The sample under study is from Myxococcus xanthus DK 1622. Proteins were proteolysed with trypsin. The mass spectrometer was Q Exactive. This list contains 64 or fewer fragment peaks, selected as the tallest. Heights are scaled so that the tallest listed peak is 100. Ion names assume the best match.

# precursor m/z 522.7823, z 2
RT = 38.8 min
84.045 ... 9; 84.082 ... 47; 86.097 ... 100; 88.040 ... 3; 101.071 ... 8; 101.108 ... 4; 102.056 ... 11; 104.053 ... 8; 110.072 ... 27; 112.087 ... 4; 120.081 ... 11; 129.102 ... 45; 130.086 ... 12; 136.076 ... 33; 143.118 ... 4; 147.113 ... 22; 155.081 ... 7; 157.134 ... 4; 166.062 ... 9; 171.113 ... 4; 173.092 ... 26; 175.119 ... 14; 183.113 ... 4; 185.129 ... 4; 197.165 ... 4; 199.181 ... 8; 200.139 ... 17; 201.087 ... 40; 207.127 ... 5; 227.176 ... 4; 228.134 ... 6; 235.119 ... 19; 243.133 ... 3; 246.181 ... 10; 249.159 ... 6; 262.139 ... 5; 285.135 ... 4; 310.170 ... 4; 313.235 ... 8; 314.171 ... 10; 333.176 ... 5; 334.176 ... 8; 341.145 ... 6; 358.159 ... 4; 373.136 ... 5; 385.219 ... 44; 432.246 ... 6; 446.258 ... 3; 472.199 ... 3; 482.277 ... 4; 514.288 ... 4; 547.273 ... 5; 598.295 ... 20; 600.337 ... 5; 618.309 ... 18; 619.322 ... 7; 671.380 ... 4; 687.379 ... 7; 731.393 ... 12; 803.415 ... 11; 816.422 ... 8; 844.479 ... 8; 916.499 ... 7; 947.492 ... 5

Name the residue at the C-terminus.
Lysine, i.e. K.

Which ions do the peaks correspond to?
147.113 y1 +K | 246.181 y2 +V | 432.246 y4 +AD | 547.273 y5 +D | 618.309 y6 +A | 731.393 y7 +L | 844.479 y8 +L | 201.087 b2 +AE | 314.171 b3 +L | 129.102 y1-H2O | 130.086 y1-NH3 | 173.092 a2 | 373.136 internal ADAD | 84.045 imm E-H2O | 84.082 imm K-NH3 | 86.097 imm L/I | 88.040 imm D | 101.108 imm K | 102.056 imm E

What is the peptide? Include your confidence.
AELLADADVK
Assignment confidence: almost certain, 99%
Another precursor seems to contribute: KLDLELADK, charge 2, m/z 522.80; its peaks: 262.139 y2 | 333.176 y3 | 446.258 y4 | 803.415 y7 | 916.499 y8